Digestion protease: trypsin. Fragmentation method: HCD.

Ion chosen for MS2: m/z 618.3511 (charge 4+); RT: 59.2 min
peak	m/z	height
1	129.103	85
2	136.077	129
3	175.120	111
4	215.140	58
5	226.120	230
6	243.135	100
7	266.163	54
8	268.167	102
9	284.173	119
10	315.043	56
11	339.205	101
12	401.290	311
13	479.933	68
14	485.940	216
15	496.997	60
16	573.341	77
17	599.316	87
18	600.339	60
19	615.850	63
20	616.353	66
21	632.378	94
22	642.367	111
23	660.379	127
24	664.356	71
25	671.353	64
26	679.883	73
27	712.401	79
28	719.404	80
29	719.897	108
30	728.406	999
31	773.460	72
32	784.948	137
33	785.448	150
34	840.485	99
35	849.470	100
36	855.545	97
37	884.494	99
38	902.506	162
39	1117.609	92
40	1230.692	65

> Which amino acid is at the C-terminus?
K, lysine.

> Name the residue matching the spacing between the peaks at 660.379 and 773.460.
Subtraction gives 113.081, which matches the residue mass of leucine or isoleucine (L/I) (113.084).

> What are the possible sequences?
VGLGLGYLELPQINYKLSVEHK
Estimated confidence: 99%

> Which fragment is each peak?
a2	129.103
Y immonium	136.077
internal LE-CO	215.140
internal PQ	226.120
internal LE	243.135
y2-H2O	266.163
y2	284.173
internal LPQ	339.205
y12 3+	485.940
y5	599.316
y10 2+	615.850
y10 2+ 13C	616.353
a7	632.378
b7-H2O	642.367
b7	660.379
y11 2+	679.883
y6	712.401
y12-H2O 2+	719.404
y12-NH3 2+	719.897
y12 2+	728.406
b8	773.460
y13 2+	784.948
y13 2+ 13C	785.448
y14 2+	849.470
b9-H2O	884.494
b9	902.506
y9	1117.609
y10	1230.692

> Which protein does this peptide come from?
Protein flightless-1 homolog (FLII, Q13045), residues 731 to 752.

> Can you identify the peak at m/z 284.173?
For m/z 284.173, the assignment is y2: the last 2 residues (HK), charge 1+.

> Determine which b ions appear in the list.
b7, b8 and b9.

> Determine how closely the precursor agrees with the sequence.
Using the theoretical m/z of 618.3481, one obtains an error of +4.9 ppm.